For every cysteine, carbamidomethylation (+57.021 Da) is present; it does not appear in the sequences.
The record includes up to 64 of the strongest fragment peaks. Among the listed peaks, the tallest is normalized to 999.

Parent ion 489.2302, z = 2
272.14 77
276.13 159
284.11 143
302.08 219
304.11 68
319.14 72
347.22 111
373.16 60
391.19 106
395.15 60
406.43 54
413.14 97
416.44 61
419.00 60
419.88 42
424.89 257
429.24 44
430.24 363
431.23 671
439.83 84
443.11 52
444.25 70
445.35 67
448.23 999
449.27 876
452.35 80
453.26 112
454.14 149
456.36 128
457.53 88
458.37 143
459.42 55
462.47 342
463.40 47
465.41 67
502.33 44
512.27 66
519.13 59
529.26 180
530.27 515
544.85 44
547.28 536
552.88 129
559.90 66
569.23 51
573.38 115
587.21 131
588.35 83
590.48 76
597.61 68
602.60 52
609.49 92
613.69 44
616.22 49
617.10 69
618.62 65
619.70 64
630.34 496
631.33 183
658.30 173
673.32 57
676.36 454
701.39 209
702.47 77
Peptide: [Formyl]-SSVEVGDTR
Probability correct: 75%
Close rivals: SS[Formyl]VEVGDTR (confidence 5%); S[Formyl]SVEVGDTR (confidence 5%)
Annotation, taking the likeliest candidate:
mz,ion
448.23,y(4)
431.23,b(4)
547.28,y(5)
530.27,b(5)
676.36,y(6)
302.08,b(3)
529.26,y(5)-H2O
658.30,y(6)-H2O
276.13,y(2)
284.11,b(3)-H2O
587.21,b(6)
391.19,y(3)
413.14,b(4)-H2O
512.27,b(5)-H2O
373.16,y(3)-H2O
569.23,b(6)-H2O

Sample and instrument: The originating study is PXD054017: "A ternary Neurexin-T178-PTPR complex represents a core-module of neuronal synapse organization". Organisms in this study: Mus musculus and Rattus norvegicus. The sample: material: brain membrane fraction; treatment: affinity purification with anti-GBRA1; method: Orbitrap Elite, CID top10. Peptides were generated by digestion with trypsin. The fragment scans are low resolution (about ±0.5 m/z).